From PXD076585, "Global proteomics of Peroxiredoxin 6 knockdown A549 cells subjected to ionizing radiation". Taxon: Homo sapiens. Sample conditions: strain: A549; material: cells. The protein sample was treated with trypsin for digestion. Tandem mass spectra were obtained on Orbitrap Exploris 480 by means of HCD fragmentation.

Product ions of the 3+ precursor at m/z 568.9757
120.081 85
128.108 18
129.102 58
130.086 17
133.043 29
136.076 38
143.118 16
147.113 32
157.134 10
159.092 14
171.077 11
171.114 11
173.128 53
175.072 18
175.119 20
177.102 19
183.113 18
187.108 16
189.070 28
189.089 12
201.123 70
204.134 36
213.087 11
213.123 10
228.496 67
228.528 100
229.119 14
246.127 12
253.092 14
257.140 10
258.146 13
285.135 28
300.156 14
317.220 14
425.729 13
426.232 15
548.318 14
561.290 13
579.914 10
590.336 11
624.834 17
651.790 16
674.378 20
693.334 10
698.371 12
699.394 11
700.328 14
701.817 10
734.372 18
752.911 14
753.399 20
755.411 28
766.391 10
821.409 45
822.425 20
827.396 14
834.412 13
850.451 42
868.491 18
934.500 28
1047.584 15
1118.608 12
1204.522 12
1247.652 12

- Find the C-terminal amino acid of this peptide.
  It is lysine (K).

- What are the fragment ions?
  129.102: y1-H2O, 130.086: y1-NH3, 147.113: y1, 173.128: a2, 183.113: b2-H2O, 201.123: b2, 258.146: internal SAV, 300.156: internal AVE, 548.318: y5, 734.372: y7, 752.911: y15 2+, 753.399: b8-H2O, 821.409: y8, 934.500: y9, 1047.584: y10, 1118.608: y11, 1247.652: y12

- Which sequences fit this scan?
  {"VTSAVEALLSADSASRK": "almost certain"}

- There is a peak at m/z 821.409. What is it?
  m/z 821.409: y8, the last 8 residues (SADSASRK), charge 1+.

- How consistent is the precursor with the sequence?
  theoretical_mz=568.9757; error=-0.1 ppm.